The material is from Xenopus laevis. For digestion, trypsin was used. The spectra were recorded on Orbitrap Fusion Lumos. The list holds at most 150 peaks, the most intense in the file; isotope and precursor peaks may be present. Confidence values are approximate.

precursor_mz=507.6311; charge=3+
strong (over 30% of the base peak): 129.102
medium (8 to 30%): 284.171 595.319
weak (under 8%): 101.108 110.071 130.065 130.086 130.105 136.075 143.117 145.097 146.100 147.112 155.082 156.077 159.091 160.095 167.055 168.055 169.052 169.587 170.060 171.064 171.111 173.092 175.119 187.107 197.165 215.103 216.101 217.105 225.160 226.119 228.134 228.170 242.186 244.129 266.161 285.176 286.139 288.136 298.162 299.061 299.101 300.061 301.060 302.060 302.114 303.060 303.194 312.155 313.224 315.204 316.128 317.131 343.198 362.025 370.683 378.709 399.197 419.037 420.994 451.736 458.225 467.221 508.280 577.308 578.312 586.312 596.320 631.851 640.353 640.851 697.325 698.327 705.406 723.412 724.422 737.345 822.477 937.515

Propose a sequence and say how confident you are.
IKATAVDVKPVDHK (99%)

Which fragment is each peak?
y(1) +K	147.112
y(2) +H	284.171
y(3) +D	399.197
y(5) +PV	595.319
y(5)²⁺	298.162
y(6) +K	723.412
y(7) +V	822.477
y(8) +D	937.515
y(12)²⁺	640.353
b(2) +IK	242.186
b(3) +A	313.224
y(1)-H2O	129.102
y(1)-NH3	130.086
y(2)-H2O	266.161
y(5)-H2O	577.308
y(6)-H2O	705.406
y(12)-NH3²⁺	631.851
b(2)-NH3	225.160
internal-ATA-H2O	226.119
internal-ATA	244.129
internal-AVD	286.139
internal-PVD	312.155
internal-DVK	343.198
imm K	101.108
imm H	110.071
y(1)-H2O iso1	130.105
y(2) iso1	285.176
y(5)-H2O iso1	578.312
y(5) iso1	596.320
y(12)²⁺ iso1	640.851
y(6) iso1	724.422

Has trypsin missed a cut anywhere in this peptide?
Missed cleavages: 1; C-terminal to K2.

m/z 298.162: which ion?
The ion y(5)²⁺ accounts for m/z 298.162: the last 5 residues (PVDHK), charge 2+.

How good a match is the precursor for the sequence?
The calculated value is m/z 507.6314, and the resulting error is -0.5 ppm.